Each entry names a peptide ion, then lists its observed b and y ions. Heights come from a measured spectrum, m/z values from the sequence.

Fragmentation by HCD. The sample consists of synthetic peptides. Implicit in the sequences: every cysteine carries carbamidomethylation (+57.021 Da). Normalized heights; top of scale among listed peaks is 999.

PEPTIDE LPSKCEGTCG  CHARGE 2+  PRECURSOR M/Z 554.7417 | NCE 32
995.392; 198 <y9>
898.339; 257 <y8>
873.413; 118 <b8>
811.307; 54 <y7>
772.366; 36 <b7>
715.344; 34 <b6>
683.212; 32 <y6>
586.302; 13 <b5>
523.182; 13 <y5>
517.226; 17 <b9++>
498.200; 999 <y9++>
437.210; 17 <b8++>
426.271; 17 <b4>
394.139; 25 <y4>
386.687; 4 <b7++>
337.118; 34 <y3>
298.176; 14 <b3>
236.070; 379 <y2>
211.144; 80 <b2>

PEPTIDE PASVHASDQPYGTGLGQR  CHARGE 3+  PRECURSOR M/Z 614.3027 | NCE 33
948.490; 381 <y9>
893.411; 462 <b9>
851.437; 383 <y8>
765.353; 175 <b8>
688.374; 999 <y7>
639.807; 43 <y12++>
631.352; 215 <y6>
577.267; 47 <b11++>
530.305; 289 <y5>
495.736; 120 <b10++>
492.257; 90 <b5>
474.749; 265 <y9++>
473.283; 67 <y4>
447.209; 308 <b9++>
426.222; 29 <y8++>
383.180; 198 <b8++>
360.199; 162 <y3>
355.198; 31 <b4>
282.150; 128 <b6++>
256.129; 84 <b3>
246.632; 52 <b5++>
175.119; 165 <y1>
169.097; 248 <b2>

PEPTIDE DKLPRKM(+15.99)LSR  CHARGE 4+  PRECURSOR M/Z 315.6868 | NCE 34
508.805; 68 <y8++>
452.263; 858 <y7++>
443.252; 53 <b7++>
403.737; 73 <y6++>
375.235; 334 <y3>
339.539; 53 <y8+++>
301.845; 159 <y7+++>
262.151; 999 <y2>
244.129; 112 <b2>
175.119; 582 <y1>

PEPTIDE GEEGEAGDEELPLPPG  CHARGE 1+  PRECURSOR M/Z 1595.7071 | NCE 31
1326.570; 215 <b13>
1213.485; 154 <b12>
1116.433; 177 <b11>
1003.349; 190 <b10>
874.306; 63 <b9>
745.263; 57 <b8>
593.366; 89 <y6>
573.215; 50 <b6>
502.178; 111 <b5>
480.282; 95 <y5>
316.114; 61 <b3>
270.145; 999 <y3>
187.071; 59 <b2>
173.092; 111 <y2>

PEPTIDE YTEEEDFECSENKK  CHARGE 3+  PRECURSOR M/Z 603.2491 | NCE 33
1414.579; 162 <y11>
1285.536; 317 <y10>
1156.494; 386 <y9>
1041.467; 435 <y8>
894.399; 608 <y7>
822.838; 995 <y13++>
772.315; 994 <y12++>
767.273; 82 <b6>
765.356; 999 <y6>
707.793; 699 <y11++>
643.272; 566 <y10++>
605.325; 672 <y5>
523.203; 60 <b4>
521.237; 474 <y8++>
518.293; 212 <y4>
447.703; 118 <y7++>
394.161; 73 <b3>
389.251; 423 <y3>
383.182; 247 <y6++>
303.166; 32 <y5++>
275.208; 250 <y2>
265.118; 843 <b2>
147.113; 582 <y1>

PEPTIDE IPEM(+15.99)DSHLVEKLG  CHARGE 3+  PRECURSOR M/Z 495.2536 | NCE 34
882.504; 141 <y8>
826.340; 560 <b7>
685.835; 979 <y12++>
658.413; 461 <y6>
648.319; 786 <b11++>
637.308; 515 <y11++>
572.787; 441 <y10++>
545.329; 886 <y5>
499.269; 155 <y9++>
446.261; 905 <y4>
441.756; 565 <y8++>
413.674; 830 <b7++>
398.240; 340 <y7++>
317.218; 999 <y3>
211.144; 409 <b2>
189.123; 989 <y2>